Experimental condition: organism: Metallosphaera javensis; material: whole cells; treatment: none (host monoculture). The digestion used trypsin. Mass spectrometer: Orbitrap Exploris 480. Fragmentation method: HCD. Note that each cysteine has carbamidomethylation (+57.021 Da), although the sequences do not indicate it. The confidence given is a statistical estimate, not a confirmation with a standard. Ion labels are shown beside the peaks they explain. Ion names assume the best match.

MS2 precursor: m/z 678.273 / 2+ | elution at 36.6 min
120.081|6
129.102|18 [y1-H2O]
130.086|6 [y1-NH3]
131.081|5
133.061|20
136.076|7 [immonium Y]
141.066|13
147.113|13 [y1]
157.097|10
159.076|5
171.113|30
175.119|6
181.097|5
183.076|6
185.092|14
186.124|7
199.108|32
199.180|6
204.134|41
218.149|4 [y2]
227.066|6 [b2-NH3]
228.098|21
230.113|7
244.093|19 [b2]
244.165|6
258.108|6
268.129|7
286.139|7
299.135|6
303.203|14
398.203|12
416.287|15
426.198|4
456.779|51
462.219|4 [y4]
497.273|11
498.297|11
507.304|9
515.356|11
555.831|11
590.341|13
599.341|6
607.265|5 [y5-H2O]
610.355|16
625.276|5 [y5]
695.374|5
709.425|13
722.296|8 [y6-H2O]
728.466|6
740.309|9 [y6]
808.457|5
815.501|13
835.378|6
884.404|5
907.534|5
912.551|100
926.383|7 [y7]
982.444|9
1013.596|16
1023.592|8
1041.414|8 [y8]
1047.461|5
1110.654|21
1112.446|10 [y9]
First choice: DQADWDYDEAK
Probability: 90%
Elemental formula: C58H78N14O24; Bonds covered: 8 of 10; Measured neutral mass: 1354.531 Da; Stretches of unproven order: D1-Q2, D8-E9